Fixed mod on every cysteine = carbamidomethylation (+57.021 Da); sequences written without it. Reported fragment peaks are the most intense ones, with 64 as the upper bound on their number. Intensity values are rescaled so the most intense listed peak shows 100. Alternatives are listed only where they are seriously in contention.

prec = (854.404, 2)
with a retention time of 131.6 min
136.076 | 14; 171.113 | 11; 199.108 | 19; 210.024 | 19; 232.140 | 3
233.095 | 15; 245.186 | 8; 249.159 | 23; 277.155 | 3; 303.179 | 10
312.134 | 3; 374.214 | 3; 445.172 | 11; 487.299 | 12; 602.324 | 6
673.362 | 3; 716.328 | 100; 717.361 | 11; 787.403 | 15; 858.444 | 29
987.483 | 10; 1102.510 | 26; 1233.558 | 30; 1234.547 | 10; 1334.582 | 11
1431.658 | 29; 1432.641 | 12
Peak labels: Y immonium 136.076, internal PT-CO 171.113, internal PT 199.108, y2 232.140, internal TM 233.095, a2 249.159, b2 277.155, y3 303.179, internal PTMD 445.172, y5 487.299, y6 602.324, y7 673.362, y14 2+ 716.328, y8 787.403, y9 858.444, y10 987.483, y11 1102.510, y12 1233.558, b12 1334.582, y14 1431.658
Assignment: LYPTMDEANADLAAGR (0.99)
Share of listed intensity explained: 85%; Backbone bonds with an ion: 12 of 15; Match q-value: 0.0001; From protein: Amino acid ABC transporter, periplasmic binding protein (PP_3593, Q88GX4); Residues: 157-172; Organism: Pseudomonas putida; Precursor neutral mass: 1706.793 Da; Order taken from the database: L1-Y2, P3-T4, G15-R16

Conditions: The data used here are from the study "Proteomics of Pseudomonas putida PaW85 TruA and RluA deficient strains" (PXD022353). Organism of origin: Pseudomonas putida KT2440. Experimental condition: strain: PaW85 (KT2440 isogenic); material: whole cells; genotype: truA deletion; medium: M9 glucose + casamino acids; time: mid-log phase. Protein cleavage by trypsin. The peptides were measured on LTQ Orbitrap XL.